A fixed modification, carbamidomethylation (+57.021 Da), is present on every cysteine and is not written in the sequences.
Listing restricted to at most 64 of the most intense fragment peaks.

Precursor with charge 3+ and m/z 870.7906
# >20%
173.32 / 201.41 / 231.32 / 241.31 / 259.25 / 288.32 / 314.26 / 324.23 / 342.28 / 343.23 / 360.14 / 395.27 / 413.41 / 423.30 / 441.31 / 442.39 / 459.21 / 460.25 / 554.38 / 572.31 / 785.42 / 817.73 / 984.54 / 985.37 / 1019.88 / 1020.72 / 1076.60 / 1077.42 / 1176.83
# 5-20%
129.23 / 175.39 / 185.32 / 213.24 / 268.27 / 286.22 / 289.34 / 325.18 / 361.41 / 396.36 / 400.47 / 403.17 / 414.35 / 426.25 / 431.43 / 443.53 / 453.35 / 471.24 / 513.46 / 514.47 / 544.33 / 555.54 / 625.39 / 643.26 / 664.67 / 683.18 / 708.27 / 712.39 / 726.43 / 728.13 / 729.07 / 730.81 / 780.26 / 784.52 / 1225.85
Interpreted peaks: 175.39 y1 | 231.32 a2 | 259.25 b2 | 288.32 y2 | 342.28 b3-H2O | 360.14 b3 | 403.17 y3 | 441.31 b4-H2O | 442.39 b4-H2O isotope | 459.21 b4 | 554.38 b5-H2O | 555.54 b5-H2O isotope | 572.31 b5 | 625.39 b6-H2O | 643.26 b6 | 726.43 b7-H2O | 728.13 y13++ | 784.52 y14++ | 817.73 y7 | 1019.88 y19++ | 1225.85 y11
Peptide: EETVLATVQALQTASHLSQQADLR via the M+1 peak
P(correct): 0.30
Competing matches: EETVLATVQ[Deamidated]ALQTASHLSQQADLR (0.30); EETVLATVQALQ[Deamidated]TASHLSQQADLR (0.25)
Observed mass: 2609.350 Da (M+1 peak)

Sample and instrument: Species in the dataset: Homo sapiens and Mus musculus. The peptides come from proteins digested with trypsin. Acquisition: HCD on Orbitrap Fusion Lumos. MS2 resolution: low (0.5 m/z tolerance).